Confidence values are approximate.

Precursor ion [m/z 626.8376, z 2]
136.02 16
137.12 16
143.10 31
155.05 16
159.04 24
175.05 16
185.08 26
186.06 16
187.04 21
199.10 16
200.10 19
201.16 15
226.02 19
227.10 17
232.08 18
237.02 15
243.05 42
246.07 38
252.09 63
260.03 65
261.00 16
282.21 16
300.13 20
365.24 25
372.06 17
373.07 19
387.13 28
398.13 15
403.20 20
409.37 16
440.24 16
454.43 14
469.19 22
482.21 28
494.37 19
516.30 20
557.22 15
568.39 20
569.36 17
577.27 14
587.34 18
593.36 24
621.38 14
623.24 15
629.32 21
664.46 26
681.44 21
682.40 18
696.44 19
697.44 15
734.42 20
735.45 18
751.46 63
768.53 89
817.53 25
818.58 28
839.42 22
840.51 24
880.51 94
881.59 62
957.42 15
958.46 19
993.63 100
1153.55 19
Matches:
1) VC[Carbamidomethyl]LESAVELPK[Label:13C(6)15N(2)], probability 99%
PTMs: carbamidomethylation on C2 and a heavy SILAC label on K11
Formula: C48[13C]6H93N11[15N]2O18S
Theoretical neutral mass: 1251.6624 Da
Precursor mass error: -1.4 ppm
Bond coverage: 10 of 10
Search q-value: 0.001
Taxon: Homo sapiens
Observed mass: 1251.661 Da
Order taken from the database: none
Interpreted peaks:
155.05 → y1
252.09 → y2
365.24 → y3
494.37 → y4
593.36 → y5
664.46 → y6
751.46 → y7
880.51 → y8
993.63 → y9
1153.55 → y10
577.27 → y10(2+)
260.03 → b2
373.07 → b3
137.12 → y1-H2O
734.42 → y7-NH3
232.08 → a2
881.59 → y8 iso1

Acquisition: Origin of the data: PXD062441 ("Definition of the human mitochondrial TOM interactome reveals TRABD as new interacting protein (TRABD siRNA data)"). Taxonomy: Homo sapiens. Sample conditions: strain: HEK293 Flp-In T-REx; material: whole cell lysate; medium: SILAC DMEM high glucose with 10% dialyzed FBS; time: 72 h after siRNA transfection; silac mix: TRABD siRNA versus non-targeting siRNA. Proteolysis was carried out with trypsin. Which instrument and fragmentation? Orbitrap Ascend and HCD. Fragment tolerance: 0.5 m/z.